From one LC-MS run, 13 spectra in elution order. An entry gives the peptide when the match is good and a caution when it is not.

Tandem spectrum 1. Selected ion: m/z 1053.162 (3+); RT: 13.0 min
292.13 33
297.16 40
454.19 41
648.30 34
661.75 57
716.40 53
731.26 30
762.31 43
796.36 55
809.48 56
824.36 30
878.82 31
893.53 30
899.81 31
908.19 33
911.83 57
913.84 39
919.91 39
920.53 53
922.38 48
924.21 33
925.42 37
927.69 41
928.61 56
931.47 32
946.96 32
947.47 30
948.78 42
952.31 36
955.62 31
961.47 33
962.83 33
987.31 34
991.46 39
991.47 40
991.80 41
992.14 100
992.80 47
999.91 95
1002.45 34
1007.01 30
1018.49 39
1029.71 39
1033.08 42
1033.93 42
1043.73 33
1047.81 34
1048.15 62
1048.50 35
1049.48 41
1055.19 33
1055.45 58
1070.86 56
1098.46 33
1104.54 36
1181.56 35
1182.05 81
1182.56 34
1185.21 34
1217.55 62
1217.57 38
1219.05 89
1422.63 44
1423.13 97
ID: GQQPAATAPTRPQDGNKPTETSQPQSSTGGY
How sure: 0.60
Next best: another sequence or form [0.40]
Ions assigned: [(1182.05, "b23++"), (1217.55, "y23++"), (796.36, "y8"), (927.69, "y18++"), (991.47, "y19++"), (924.21, "y9")]

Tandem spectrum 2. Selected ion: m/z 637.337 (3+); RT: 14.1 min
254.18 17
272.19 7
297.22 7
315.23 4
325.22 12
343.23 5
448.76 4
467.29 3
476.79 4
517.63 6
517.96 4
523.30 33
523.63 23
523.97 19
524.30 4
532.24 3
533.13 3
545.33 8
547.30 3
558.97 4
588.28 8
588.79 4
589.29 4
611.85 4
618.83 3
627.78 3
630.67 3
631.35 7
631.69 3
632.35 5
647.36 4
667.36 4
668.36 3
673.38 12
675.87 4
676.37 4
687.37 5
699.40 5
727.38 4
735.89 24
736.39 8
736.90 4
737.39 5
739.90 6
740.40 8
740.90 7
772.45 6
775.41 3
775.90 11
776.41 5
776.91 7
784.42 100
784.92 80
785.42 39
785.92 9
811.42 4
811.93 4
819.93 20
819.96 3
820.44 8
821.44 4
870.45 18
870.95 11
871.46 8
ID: GLTAPPGSKEAEVQAKQQA
How sure: 0.90
Mods: none
Source protein: Adapter SH3BGRL (SH3BGRL, O75368)
Residues: 96-114
Ions assigned: [(784.42, "y15++"), (523.30, "y15+++"), (735.89, "y14++"), (819.93, "y16++"), (870.45, "y17++"), (254.18, "b3-H2O"), (325.22, "b4-H2O"), (673.38, "y6"), (775.90, "y15-NH3++ or y15-H2O++"), (545.33, "y5"), (272.19, "b3"), (772.45, "y7"), (687.37, "y13++"), (343.23, "b4")]

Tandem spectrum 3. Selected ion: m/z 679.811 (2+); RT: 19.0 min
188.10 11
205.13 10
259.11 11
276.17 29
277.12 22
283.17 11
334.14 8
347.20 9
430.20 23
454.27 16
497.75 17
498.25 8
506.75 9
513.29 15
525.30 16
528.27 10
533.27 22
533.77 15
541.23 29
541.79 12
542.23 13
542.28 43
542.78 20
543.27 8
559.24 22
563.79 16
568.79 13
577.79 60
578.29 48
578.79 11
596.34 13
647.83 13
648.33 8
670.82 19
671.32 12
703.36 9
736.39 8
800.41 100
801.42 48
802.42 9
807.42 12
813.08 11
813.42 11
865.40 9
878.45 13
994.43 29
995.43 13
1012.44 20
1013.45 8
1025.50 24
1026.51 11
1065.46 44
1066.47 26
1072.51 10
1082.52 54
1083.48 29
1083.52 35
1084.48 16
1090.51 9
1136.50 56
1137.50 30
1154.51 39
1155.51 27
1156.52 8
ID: EM(ox)GPQPRAEAAW
How sure: 0.99
Mods: oxidation on M2
Source protein: S-arrestin (SAG, P10523)
Residues: 187-198
Ions assigned: [(800.41, "y7"), (577.79, "b11++"), (1136.50, "b11-H2O"), (1082.52, "y10"), (801.42, "y7 M+1"), (1065.46, "b10-H2O or y10-NH3"), (1154.51, "b11"), (994.43, "b9-H2O"), (276.17, "y2"), (541.23, "b5-H2O"), (1155.51, "b11 M+1"), (1025.50, "y9"), (559.24, "b5"), (277.12, "b2"), (1012.44, "b9"), (670.82, "precursor-H2O++"), (513.29, "y9++"), (541.79, "y10++"), (259.11, "b2-H2O"), (1026.51, "y9 M+1"), (205.13, "y1"), (703.36, "y6"), (347.20, "y3"), (865.40, "b8-H2O"), (334.14, "b3"), (1013.45, "b9 M+1")]

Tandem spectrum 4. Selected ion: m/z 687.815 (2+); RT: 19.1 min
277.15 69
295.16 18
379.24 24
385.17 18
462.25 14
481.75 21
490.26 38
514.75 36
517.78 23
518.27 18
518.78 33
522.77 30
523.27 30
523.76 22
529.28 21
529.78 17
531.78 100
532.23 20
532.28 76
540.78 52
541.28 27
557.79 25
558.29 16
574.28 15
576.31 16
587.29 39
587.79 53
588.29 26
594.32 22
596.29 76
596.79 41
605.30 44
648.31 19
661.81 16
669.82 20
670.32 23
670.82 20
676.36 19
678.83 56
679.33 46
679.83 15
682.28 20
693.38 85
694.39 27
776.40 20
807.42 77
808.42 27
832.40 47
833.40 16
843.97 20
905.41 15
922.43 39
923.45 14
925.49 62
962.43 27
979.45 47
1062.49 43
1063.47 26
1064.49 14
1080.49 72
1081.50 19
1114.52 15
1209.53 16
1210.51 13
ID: QLHTNVNDGTEF
How sure: 0.99
Mods: none
Ions assigned: [(693.38, "b6"), (807.42, "b7"), (1080.49, "b10"), (678.83, "precursor-H2O++"), (540.78, "b10++"), (979.45, "b9"), (605.30, "b11++"), (1062.49, "b10-H2O"), (922.43, "b8"), (490.26, "b9++"), (694.39, "b6 M+1"), (962.43, "b9-NH3"), (808.42, "b7 M+1"), (379.24, "b3"), (594.32, "b5"), (682.28, "y6"), (676.36, "b6-NH3"), (1081.50, "b10 M+1"), (295.16, "y2"), (1209.53, "b11"), (576.31, "b5-H2O"), (905.41, "b8-NH3"), (462.25, "b4-H2O"), (923.45, "b8 M+1"), (1210.51, "b11 M+1")]

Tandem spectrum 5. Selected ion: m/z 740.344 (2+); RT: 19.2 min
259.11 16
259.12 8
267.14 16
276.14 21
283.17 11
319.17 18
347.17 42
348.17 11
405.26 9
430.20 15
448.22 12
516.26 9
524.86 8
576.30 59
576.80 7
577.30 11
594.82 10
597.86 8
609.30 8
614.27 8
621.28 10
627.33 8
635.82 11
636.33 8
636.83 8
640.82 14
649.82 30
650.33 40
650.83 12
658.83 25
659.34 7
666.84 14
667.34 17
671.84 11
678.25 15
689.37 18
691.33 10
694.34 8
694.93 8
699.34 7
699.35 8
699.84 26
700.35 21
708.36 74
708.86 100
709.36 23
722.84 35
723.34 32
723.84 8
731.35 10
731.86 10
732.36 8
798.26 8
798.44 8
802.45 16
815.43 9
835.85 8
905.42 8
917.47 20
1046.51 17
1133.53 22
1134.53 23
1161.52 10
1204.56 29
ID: M(ox)QASEDLLKEHY
How sure: 0.99
Mods: oxidation on M1
Ions assigned: [(576.30, "y4"), (347.17, "b3"), (649.82, "b11++"), (1204.56, "y10"), (1133.53, "y9"), (276.14, "b2"), (917.47, "y7"), (689.37, "y5"), (319.17, "y2 or a3"), (1046.51, "y8"), (259.11, "b2-NH3"), (802.45, "y6"), (430.20, "y3-H2O"), (678.25, "b6"), (666.84, "y11++"), (448.22, "y3"), (731.35, "precursor-H2O++"), (1161.52, "b10")]

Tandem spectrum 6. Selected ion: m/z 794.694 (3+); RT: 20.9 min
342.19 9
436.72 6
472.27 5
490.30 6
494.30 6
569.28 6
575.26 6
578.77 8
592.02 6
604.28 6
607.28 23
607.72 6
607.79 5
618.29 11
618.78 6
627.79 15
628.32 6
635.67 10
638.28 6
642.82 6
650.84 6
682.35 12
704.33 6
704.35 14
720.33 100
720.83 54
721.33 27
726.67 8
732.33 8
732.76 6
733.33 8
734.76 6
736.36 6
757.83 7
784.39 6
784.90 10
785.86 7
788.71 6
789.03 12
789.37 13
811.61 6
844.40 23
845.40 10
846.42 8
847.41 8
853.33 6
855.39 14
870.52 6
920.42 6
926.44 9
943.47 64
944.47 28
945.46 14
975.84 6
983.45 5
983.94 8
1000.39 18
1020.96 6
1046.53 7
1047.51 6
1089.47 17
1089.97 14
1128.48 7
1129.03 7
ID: KC(cam)QQEGLVPEGGVEEERDHW
How sure: 0.99
Mods: carbamidomethylation on C2
Source protein: F-box only protein 2 (FBXO2, Q9UK22)
Residues: 91-110
Ions assigned: [(720.33, "y12++"), (943.47, "b8"), (944.47, "b8 M+1"), (844.40, "b7"), (607.28, "y10++"), (1000.39, "y7"), (1089.47, "b19++"), (855.39, "y15++"), (789.03, "precursor-H2O+++"), (845.40, "b7 M+1"), (926.44, "b8-NH3"), (342.19, "y2"), (726.67, "b19+++"), (853.33, "y6-H2O"), (1020.96, "b18++")]

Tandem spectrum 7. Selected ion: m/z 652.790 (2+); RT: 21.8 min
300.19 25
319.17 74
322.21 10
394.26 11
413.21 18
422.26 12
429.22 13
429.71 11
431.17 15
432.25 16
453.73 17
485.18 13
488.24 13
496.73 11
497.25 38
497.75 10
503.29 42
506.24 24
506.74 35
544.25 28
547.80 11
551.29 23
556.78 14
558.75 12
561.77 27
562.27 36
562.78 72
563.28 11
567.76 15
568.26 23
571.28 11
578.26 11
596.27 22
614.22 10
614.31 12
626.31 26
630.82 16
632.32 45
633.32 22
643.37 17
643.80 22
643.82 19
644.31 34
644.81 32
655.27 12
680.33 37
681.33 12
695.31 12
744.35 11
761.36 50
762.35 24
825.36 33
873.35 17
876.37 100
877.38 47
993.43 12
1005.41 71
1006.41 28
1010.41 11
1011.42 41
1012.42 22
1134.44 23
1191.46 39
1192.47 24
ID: LGEEDEEALHY
How sure: 0.90
Mods: none
Ions assigned: [(876.37, "y7"), (319.17, "y2"), (1005.41, "y8"), (761.36, "y6"), (877.38, "y7 M+1"), (632.32, "y5"), (503.29, "y4"), (1191.46, "y10"), (562.27, "b10++"), (1006.41, "y8 M+1"), (544.25, "b5"), (300.19, "b3"), (762.35, "y6 M+1"), (1192.47, "y10 M+1"), (1134.44, "y9"), (633.32, "y5 M+1"), (596.27, "y10++"), (643.80, "precursor-H2O++"), (873.35, "b8"), (432.25, "y3"), (567.76, "y9++"), (429.22, "b4"), (485.18, "y4-H2O"), (614.31, "y5-H2O"), (655.27, "b6-H2O")]

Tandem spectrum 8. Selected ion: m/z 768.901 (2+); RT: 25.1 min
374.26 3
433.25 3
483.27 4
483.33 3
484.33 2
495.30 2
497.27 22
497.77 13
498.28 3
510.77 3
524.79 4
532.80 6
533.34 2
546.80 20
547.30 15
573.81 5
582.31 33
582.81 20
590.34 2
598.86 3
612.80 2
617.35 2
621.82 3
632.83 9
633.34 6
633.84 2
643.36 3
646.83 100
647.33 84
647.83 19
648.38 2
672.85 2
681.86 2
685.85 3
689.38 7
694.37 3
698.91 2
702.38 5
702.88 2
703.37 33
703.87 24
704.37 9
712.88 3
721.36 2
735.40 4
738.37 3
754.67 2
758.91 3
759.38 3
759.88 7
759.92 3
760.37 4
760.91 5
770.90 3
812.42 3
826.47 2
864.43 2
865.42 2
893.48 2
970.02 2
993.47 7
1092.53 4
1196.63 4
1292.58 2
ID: VRQVHDEEVAELL
How sure: 0.99
Mods: none
Source protein: Alpha-internexin (INA, Q16352)
Residues: 227-239
Ions assigned: [(646.83, "b11++"), (703.37, "b12++"), (582.31, "b10++"), (497.27, "b8++"), (546.80, "b9++"), (993.47, "b8"), (483.27, "b4"), (1092.53, "b9"), (735.40, "b6"), (374.26, "y3"), (864.43, "b7"), (1292.58, "b11")]

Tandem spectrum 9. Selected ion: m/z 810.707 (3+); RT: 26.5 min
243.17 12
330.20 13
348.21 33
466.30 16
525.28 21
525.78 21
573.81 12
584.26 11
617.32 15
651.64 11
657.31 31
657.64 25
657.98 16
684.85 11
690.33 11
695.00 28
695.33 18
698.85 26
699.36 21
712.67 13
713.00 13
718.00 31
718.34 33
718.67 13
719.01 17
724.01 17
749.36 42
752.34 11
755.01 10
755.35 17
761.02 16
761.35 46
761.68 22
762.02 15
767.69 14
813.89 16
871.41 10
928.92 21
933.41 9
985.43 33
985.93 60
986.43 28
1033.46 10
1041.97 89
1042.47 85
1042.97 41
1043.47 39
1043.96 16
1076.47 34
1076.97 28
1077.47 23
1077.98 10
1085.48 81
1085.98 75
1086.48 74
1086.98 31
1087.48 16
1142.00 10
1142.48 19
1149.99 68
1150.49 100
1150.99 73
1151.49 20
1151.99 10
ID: SHKIPPMEEPSYTQDNDLSEL
How sure: 0.99
Mods: none
Source protein: Microtubule-associated protein 1B (MAP1B, P46821)
Residues: 1700-1720
Ions assigned: [(1150.49, "b20++"), (1041.97, "b18++"), (1085.48, "b19++"), (985.93, "b17++"), (749.36, "b13++"), (348.21, "y3"), (657.31, "b17+++"), (698.85, "b12++"), (525.28, "b9++"), (695.33, "b18+++"), (466.30, "b4"), (617.32, "b11++"), (330.20, "y3-H2O"), (243.17, "y2-H2O"), (573.81, "b10++"), (690.33, "y6"), (933.41, "y8")]

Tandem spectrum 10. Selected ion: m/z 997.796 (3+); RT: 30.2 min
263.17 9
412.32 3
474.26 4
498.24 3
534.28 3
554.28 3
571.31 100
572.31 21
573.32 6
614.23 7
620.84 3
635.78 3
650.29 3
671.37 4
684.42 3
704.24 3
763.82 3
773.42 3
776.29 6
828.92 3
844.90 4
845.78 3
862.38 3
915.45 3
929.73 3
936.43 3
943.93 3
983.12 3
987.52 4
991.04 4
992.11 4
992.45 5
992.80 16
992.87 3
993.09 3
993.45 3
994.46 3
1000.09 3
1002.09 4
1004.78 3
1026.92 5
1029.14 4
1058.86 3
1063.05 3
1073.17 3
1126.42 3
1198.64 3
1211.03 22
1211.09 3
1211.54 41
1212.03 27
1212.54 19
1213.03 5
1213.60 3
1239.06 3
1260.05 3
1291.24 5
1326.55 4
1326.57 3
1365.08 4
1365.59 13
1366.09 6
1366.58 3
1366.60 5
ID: AGIVVDKPPSTM(ox)QFEDDDHGPPAPPNPF
How sure: 0.60
Next best: another sequence or form [0.40]
Ions assigned: [(571.31, "y5"), (1211.54, "b23++"), (572.31, "y5 M+1"), (1365.59, "b26++"), (263.17, "y2"), (474.26, "y4"), (554.28, "y5-NH3")]

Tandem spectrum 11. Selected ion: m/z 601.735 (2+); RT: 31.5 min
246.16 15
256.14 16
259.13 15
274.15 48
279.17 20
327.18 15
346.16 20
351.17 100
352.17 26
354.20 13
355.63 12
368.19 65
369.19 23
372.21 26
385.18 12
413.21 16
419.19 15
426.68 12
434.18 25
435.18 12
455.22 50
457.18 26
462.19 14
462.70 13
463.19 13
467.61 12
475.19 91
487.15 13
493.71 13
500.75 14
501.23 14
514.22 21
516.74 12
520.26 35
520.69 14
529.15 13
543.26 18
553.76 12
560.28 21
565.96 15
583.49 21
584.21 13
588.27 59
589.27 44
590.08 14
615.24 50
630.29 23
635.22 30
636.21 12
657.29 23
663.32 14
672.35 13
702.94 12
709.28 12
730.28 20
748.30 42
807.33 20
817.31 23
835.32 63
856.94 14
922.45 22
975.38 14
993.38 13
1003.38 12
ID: SEEELC(cam)SWY
How sure: 0.99
Mods: carbamidomethylation on C6
Source protein: Recoverin (RCVRN, P35243)
Residues: 24-32
Ions assigned: [(475.19, "b4"), (368.19, "y2"), (835.32, "b7"), (588.27, "b5"), (615.24, "y4"), (455.22, "y3"), (748.30, "b6"), (457.18, "b4-H2O"), (817.31, "b7-H2O"), (369.19, "y2 M+1"), (346.16, "b3"), (730.28, "b6-H2O"), (1003.38, "b8-H2O")]

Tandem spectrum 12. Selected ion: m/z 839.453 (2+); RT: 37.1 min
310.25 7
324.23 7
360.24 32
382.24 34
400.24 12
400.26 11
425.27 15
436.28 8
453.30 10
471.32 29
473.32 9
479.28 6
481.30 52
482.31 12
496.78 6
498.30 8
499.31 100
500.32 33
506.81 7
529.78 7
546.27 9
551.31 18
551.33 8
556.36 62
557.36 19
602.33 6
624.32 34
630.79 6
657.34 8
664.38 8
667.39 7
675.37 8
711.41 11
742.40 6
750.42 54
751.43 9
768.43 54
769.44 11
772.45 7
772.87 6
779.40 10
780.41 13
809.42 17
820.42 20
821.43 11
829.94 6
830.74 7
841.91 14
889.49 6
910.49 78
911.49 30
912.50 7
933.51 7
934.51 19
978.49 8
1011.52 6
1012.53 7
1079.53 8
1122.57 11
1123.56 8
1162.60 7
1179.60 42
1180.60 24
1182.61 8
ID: VQATVPATPEQPVLDL
How sure: 0.90
Mods: none
Ions assigned: [(499.31, "b5"), (910.49, "y8"), (556.36, "y5"), (750.42, "b8-H2O"), (768.43, "b8"), (481.30, "b5-H2O"), (1179.60, "y11"), (382.24, "b4-H2O"), (500.32, "b5 M+1"), (360.24, "y3"), (911.49, "y8 M+1"), (471.32, "a5"), (1180.60, "y11 M+1"), (557.36, "y5 M+1"), (400.24, "b4"), (1122.57, "b11"), (769.44, "b8 M+1"), (1123.56, "b11 M+1"), (1162.60, "y11-NH3"), (1011.52, "y9")]

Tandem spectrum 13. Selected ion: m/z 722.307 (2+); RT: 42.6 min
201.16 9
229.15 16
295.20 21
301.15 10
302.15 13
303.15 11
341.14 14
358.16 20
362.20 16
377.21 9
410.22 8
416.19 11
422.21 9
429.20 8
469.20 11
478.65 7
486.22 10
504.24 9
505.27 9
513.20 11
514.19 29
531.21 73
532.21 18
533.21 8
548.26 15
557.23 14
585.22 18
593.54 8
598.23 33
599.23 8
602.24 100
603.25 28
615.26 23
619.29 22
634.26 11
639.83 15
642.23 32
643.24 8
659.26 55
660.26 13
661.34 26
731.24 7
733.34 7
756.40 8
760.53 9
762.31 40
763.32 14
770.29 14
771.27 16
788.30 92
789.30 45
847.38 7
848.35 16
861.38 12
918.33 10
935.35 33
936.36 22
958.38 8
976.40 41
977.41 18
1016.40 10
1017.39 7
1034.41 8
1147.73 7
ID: (ac)-MQNDAGEFVDLY
How sure: 0.99
Mods: acetylation on the N-terminus
Source protein: Small ribosomal subunit protein eS21 (RPS21, P63220)
Residues: 1-12
Ions assigned: [(602.24, "b5"), (788.30, "b7"), (531.21, "b4"), (659.26, "b6"), (789.30, "b7 M+1"), (935.35, "b8"), (642.23, "b6-NH3"), (514.19, "b4-NH3"), (603.25, "b5 M+1"), (936.36, "b8 M+1"), (295.20, "y2"), (532.21, "b4 M+1"), (585.22, "b5-NH3"), (771.27, "b7-NH3"), (770.29, "b7-H2O"), (302.15, "b2"), (660.26, "b6 M+1"), (416.19, "b3"), (513.20, "b4-H2O"), (918.33, "b8-NH3"), (1016.40, "b9-H2O"), (1034.41, "b9"), (643.24, "b6-NH3 M+1"), (410.22, "y3")]

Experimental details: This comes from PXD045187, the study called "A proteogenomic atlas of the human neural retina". Source organism: Homo sapiens. Proteogenomic atlas of the healthy human neural retina, combining long-read RNA sequencing, whole-genome sequencing and shotgun proteomics to find novel transcript and protein isoforms. Neural retina from three donors without visual impairment was digested with several proteases to maximise coverage and searched against a custom database of predicted novel open reading frames. The sample: material: neural retina; clinical group: healthy (no visual impairment). Proteolysis: chymotrypsin. What were the spectra measured on? timsTOF Pro 2. Low-resolution MS/MS; allow 0.5 m/z on fragment masses.